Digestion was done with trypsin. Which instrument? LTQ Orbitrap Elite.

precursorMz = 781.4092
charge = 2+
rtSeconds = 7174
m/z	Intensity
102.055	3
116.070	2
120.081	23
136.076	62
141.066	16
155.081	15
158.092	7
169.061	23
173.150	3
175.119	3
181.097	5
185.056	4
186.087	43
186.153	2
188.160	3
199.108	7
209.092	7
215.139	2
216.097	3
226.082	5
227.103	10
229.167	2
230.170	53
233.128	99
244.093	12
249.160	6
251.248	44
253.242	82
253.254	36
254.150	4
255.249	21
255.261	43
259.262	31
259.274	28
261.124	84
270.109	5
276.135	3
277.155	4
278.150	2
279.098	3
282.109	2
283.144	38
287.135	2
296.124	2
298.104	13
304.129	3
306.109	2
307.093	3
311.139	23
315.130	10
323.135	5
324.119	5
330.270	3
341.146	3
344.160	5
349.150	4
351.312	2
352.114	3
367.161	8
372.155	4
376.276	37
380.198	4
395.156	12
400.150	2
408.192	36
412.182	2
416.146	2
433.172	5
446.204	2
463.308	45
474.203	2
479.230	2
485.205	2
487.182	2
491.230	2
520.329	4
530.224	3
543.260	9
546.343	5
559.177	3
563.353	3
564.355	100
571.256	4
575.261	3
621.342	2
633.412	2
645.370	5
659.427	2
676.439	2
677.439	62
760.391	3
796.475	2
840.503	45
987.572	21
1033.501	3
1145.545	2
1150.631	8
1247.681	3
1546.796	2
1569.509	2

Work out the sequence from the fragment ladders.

The neutral mass is 1560.804 Da for the 2+ precursor at m/z 781.4092.

Reading from the C-terminal end, the y series starts at water plus a proton (19.018):
y1 376.276: +357.258 = K(+229.16)
y2 463.308: +87.032 = S
y3 564.355: +101.047 = T
y4 677.439: +113.084 = L/I
y5 840.503: +163.064 = Y
y6 987.572: +147.069 = F
y7 1150.631: +163.059 = Y
y8 1247.681: +97.050 = P
Going from the last y ion to the whole peptide (MH+): 314.13 = a mass that would fit Q + W

In the b series, reading runs from the N-terminus and begins at a proton (1.007):
b2 186.087: +185.080 = a mass that would fit A + N, or G + Q
b3 315.130: +129.043 = E
b4 412.182: +97.052 = P

What the steps support is [185.080]EPYFYLTSK[TMT6plex]; they leave the rest open. Mass does not tell L from I, so L stands for either.

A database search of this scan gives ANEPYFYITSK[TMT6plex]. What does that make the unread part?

185.080 = AN (calculated 185.080)
The peptide's calculated mass is 1560.803 Da.

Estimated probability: 0.99
Marked peaks: 376.276 is y1; 463.308 is y2; 564.355 is y3; 677.439 is y4; 840.503 is y5; 987.572 is y6; 1150.631 is y7; 1247.681 is y8; 186.087 is b2; 315.130 is b3; 412.182 is b4; 546.343 is y3-18; 659.427 is y4-18; 169.061 is b2-17; 298.104 is b3-17; 395.156 is b4-17; 158.092 is a2; 287.135 is a3; 323.135 is int(NEP-18); 341.146 is int(NEP); 408.192 is int(PYF); 474.203 is int(YFY); 571.256 is int(PYFY); 102.055 is E immonium; 120.081 is F immonium; 136.076 is Y immonium; 230.170 is intact tag